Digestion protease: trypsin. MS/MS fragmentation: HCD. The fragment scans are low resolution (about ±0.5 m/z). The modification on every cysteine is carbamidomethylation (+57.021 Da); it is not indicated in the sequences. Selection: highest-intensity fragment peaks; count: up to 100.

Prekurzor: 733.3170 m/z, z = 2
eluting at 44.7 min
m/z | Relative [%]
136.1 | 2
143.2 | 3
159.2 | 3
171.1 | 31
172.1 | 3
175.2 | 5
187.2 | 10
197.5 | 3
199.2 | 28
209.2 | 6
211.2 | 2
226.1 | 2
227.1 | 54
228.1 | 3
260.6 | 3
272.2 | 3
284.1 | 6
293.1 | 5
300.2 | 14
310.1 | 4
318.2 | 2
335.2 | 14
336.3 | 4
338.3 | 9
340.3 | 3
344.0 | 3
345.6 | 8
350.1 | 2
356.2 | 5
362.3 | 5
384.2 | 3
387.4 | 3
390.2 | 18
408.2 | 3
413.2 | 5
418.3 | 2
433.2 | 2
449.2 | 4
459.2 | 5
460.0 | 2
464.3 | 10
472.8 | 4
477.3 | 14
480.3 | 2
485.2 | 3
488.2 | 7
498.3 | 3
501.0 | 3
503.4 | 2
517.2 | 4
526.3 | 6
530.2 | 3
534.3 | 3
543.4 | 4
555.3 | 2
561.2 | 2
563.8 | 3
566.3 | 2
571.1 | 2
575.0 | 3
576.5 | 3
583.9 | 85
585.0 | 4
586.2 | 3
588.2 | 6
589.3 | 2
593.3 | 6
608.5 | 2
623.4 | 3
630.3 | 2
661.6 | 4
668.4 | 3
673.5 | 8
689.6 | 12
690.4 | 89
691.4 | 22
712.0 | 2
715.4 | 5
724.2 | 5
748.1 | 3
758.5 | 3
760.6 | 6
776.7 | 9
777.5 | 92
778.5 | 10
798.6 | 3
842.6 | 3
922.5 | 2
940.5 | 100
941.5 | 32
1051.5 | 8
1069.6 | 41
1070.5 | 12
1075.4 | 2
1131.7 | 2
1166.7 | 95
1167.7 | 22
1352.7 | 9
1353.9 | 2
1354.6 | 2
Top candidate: LGEPEYSPEECR (prob. 0.99)
Mods: only the fixed ones
Molecular formula: C61H92N16O24S
Calculated mass: 1464.6191 Da
Cleavages seen: 11 of 11
Measured neutral mass: 1464.619 Da
Peak annotations: 136.1 is Y immonium, 143.2 is a2, 171.1 is b2, 175.2 is y1, 272.2 is a3, 300.2 is b3, 335.2 is y2, 464.3 is y3, 526.3 is b5, 583.9 is y9^2+, 593.3 is y4, 673.5 is y5-17, 689.6 is b6, 690.4 is y5, 691.4 is y5 13C, 758.5 is b7-18, 776.7 is b7, 777.5 is y6, 778.5 is y6 13C, 922.5 is y7-18, 940.5 is y7, 941.5 is y7 13C, 1051.5 is y8-18, 1069.6 is y8, 1070.5 is y8 13C, 1131.7 is b10, 1166.7 is y9, 1167.7 is y9 13C, 1352.7 is y11, 1353.9 is y11 13C